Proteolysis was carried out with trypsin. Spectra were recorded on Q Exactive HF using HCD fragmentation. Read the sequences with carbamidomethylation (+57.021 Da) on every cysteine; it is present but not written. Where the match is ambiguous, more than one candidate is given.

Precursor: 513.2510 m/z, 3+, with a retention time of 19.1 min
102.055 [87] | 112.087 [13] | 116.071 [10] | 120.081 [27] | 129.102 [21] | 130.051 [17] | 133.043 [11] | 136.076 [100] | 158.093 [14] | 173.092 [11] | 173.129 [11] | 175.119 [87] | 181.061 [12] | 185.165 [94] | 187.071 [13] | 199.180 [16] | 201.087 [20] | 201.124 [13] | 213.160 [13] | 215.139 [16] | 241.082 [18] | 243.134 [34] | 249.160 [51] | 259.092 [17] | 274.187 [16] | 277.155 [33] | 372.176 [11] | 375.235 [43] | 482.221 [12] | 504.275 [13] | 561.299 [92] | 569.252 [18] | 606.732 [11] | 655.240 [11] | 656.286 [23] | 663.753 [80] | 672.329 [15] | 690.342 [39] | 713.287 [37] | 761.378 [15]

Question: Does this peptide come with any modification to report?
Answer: No modification to report.

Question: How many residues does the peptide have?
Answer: Residues: 13.

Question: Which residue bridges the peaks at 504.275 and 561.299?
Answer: Gap of 57.024 observed, consistent with residue mass 57.021 for glycine (G).

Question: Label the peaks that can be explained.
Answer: y1 +R at 175.119 | y2 +V at 274.187 | y3 +T at 375.235 | y4 +E at 504.275 | y5 +G at 561.299 | y6 +E at 690.342 | y7 +A at 761.378 | b2 +YL at 277.155 | y1-NH3 at 158.093 | y6-H2O at 672.329 | a2 at 249.160 | int EA-CO at 173.092 | int TV-CO at 173.129 | int EG at 187.071 | int EA at 201.087 | int TV at 201.124 | int LE-CO at 215.139 | int EE-H2O at 241.082 | int LE at 243.134 | int EE at 259.092 | int LEE at 372.176 | Imm-E at 102.055 | Imm-R-NH3 at 112.087 | Imm-Y at 136.076

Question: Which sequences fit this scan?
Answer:
#1 YLLEEEAEGETVR (99%)

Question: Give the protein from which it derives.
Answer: NACHT, LRR and PYD domains-containing protein 3 (Nlrp3, Q8R4B8), residues 530 to 542.

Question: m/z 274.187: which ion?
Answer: Ion y2 is the peak at m/z 274.187: the last 2 residues (VR), charge 1+.